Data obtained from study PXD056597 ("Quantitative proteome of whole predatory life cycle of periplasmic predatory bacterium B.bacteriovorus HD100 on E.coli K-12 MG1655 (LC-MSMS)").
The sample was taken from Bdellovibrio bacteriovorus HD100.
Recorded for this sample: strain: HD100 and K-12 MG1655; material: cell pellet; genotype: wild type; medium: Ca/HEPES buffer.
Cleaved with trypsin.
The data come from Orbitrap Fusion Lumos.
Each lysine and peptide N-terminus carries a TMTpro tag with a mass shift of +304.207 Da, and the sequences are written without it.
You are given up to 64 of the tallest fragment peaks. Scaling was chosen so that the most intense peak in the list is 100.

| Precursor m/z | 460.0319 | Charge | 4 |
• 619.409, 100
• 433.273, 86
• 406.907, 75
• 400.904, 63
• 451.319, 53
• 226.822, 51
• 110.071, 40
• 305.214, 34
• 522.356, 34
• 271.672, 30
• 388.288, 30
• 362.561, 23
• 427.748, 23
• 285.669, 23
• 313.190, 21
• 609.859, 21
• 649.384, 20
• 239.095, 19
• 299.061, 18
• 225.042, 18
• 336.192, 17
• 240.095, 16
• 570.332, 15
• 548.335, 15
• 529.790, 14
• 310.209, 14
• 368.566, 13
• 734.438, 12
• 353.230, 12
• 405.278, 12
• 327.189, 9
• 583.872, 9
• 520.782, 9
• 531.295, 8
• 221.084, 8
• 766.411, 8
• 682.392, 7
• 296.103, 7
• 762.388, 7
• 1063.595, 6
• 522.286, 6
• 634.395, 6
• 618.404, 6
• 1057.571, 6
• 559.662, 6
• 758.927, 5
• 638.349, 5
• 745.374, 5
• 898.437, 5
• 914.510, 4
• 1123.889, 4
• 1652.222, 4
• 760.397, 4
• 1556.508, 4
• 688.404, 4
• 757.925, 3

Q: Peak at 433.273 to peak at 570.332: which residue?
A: The spacing comes out at 137.059. That corresponds to histidine (H), residue mass 137.059.

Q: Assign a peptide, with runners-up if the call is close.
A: QHTKDPAK
ID confidence: 99%
Other candidates: none in contention

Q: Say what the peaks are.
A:
110.071: imm(H)
285.669: b2^2+
305.214: cleaved tag
310.209: y3^2+
327.189: b3-H2O^2+
336.192: b3^2+
368.566: b4^3+
405.278: a1
406.907: b5^3+
433.273: b1
451.319: y1
522.356: y2
548.335: internal KD
570.332: b2
583.872: y5^2+
609.859: b5^2+
619.409: y3
634.395: y6^2+
649.384: b6-H2O^2+
734.438: y4

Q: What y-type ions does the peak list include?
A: y1, y2, y3, y4, y5 and y6.

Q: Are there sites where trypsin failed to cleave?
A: No cut occurred after K4, so the count is 1.

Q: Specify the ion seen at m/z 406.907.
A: At m/z 406.907 the ion is b5^3+, which denotes the first 5 residues (QHTKD), charge 3+.